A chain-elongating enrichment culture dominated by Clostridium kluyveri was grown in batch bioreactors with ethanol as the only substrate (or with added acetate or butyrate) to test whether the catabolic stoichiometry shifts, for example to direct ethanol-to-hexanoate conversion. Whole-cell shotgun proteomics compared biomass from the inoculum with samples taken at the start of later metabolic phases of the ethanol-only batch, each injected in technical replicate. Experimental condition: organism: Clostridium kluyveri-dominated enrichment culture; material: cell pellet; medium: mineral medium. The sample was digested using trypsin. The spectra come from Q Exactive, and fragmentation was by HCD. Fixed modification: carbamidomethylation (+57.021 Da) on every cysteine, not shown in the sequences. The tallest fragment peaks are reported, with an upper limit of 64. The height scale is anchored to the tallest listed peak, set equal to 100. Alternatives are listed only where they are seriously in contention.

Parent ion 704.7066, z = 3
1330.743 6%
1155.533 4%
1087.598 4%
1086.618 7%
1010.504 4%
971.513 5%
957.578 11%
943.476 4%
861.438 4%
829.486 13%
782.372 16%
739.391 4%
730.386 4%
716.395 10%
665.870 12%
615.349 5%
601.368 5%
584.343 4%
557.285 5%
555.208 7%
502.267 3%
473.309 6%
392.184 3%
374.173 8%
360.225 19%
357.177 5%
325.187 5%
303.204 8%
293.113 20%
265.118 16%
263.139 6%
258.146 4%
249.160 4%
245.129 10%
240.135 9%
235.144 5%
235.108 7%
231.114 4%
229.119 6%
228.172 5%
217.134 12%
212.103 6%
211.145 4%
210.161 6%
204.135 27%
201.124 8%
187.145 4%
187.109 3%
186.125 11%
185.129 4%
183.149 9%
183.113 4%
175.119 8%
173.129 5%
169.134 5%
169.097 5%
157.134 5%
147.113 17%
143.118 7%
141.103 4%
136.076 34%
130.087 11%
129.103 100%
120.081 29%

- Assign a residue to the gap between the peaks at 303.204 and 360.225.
  The spacing comes out at 57.021. That corresponds to glycine (G), residue mass 57.021.

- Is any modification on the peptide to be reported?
  None.

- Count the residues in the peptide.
  A total of 18 residues.

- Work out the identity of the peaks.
  147.113: y1 | 204.135: y2 | 303.204: y3 | 360.225: y4 | 473.309: y5 | 601.368: y6 | 716.395: y7 | 829.486: y8 | 957.578: y9 | 1086.618: y10 | 1330.743: y12 | 665.870: y12++ | 861.438: y15++ | 228.172: b2 | 782.372: b6 | 1155.533: b9 | 129.103: y1-H2O | 130.087: y1-NH3 | 186.125: y2-H2O | 187.109: y2-NH3 | 584.343: y6-NH3 | 210.161: b2-H2O | 211.145: b2-NH3 | 502.267: b4-H2O | 201.124: int LD-CO | 217.134: int PF-CO | 229.119: int LD | 235.144: int VY-CO | 240.135: int EK-H2O | 245.129: int PF | 258.146: int EK | 263.139: int VY | 265.118: int YE-CO | 293.113: int YE | 357.177: int LDQ | 374.173: int PFE | 392.184: int VYE | 555.208: int YEFD | 615.349: int PFEKL | 120.081: imm(F) | 136.076: imm(Y)

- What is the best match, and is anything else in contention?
  KVYEFDPFEKLDQIGVGK
Probability correct: 99%

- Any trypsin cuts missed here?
  Total missed: 2 (after K1 and K10).

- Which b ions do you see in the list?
  b2, b6 and b9.

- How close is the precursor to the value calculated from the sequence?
  m/z calculated: 704.7052. Resulting error: +1.9 ppm.

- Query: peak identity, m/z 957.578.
  At m/z 957.578 the ion is y9, which denotes the last 9 residues (KLDQIGVGK), charge 1+.